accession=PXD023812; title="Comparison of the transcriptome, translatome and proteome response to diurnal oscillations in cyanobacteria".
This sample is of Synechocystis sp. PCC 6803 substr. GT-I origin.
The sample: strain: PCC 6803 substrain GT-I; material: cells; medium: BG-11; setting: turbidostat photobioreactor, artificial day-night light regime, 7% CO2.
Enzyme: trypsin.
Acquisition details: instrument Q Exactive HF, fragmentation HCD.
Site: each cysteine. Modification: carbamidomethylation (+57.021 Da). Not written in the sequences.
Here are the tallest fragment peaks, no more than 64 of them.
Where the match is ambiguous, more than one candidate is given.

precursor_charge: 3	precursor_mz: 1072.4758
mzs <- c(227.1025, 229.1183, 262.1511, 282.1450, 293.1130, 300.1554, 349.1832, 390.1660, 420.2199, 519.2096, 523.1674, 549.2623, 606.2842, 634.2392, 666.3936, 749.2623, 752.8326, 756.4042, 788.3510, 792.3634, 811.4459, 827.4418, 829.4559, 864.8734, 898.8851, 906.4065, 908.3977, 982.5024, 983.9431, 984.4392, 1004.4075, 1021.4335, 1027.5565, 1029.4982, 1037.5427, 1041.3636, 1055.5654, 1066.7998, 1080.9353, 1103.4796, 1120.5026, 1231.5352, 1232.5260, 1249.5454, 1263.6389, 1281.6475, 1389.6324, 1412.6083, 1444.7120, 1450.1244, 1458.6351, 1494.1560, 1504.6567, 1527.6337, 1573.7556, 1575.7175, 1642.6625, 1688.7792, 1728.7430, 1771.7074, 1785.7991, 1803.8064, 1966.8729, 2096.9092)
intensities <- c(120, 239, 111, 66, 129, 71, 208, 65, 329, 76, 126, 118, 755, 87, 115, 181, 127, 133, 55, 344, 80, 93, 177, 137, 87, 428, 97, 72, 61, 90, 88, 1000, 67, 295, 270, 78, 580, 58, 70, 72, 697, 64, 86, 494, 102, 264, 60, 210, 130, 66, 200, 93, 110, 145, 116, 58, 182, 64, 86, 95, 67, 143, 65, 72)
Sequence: EVAPLRYPEPEYEDDYEVDNWGEASSR
Chance of being right: 99%
Mods: none; Formula: C141H199N35O52; Calculated mass: 3214.4003 Da; Mass error: +1.6 ppm; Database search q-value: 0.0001; From protein: Slr1220 protein (slr1220, P73463); Location: 242-268; Taxon: Synechocystis sp.
Fragment annotation: y9+ at 1021.4335, y6+ at 606.2842, y10+ at 1120.5026, y11+ at 1249.5454, y8+ at 906.4065, y7+ at 792.3634, y4+ at 420.2199, b9-H2O+ at 1037.5427, b11+ at 1281.6475, b2+ at 229.1183, y12+ at 1412.6083, y3+ at 349.1832, y24++ at 1458.6351, y14+ at 1642.6625, internal PEYEDD at 749.2623, b7+ at 829.4559, y13+ at 1527.6337, b15+ at 1803.8064, internal PLRYPE at 756.4042, b12+ at 1444.7120, internal EY at 293.1130, internal YEDD at 523.1674, internal PE at 227.1025, y5+ at 549.2623, b13+ at 1573.7556, b6+ at 666.3936, y2+ at 262.1511, b11-H2O+ at 1263.6389, y15+ at 1771.7074, y25++ at 1494.1560, b16++ 13C at 984.4392, y9-NH3+ at 1004.4075, internal PEYED at 634.2392, y11-NH3+ at 1232.5260, b7-H2O+ at 811.4459, internal EPEY at 519.2096, y10-NH3+ at 1103.4796, b3+ at 300.1554, y18++ at 1080.9353, b15-H2O+ at 1785.7991, b3-H2O+ at 282.1450, y24-NH3++ at 1450.1244, internal YPE at 390.1660, b16+ at 1966.8729, y11-H2O+ at 1231.5352, b14+ at 1688.7792, b16++ at 983.9431, p-NH3+++ at 1066.7998